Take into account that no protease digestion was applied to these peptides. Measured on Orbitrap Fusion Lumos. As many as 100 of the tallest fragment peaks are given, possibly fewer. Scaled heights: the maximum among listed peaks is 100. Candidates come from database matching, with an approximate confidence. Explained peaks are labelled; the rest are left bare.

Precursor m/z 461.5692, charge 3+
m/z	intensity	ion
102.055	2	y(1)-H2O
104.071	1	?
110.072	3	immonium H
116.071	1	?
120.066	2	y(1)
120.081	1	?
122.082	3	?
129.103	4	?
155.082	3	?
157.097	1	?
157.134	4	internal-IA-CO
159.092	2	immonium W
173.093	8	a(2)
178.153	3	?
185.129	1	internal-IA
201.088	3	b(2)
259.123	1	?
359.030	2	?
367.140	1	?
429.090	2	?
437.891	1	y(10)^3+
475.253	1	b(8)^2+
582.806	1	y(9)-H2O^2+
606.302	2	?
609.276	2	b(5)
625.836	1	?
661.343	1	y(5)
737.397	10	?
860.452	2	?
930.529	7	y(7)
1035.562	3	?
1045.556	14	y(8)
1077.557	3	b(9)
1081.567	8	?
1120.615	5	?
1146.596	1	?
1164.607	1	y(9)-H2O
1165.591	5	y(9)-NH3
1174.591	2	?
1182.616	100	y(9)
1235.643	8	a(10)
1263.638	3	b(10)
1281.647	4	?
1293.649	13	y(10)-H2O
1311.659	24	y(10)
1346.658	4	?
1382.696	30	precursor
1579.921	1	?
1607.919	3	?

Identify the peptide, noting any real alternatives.
AEHDRIARQWT
P(correct): 0.99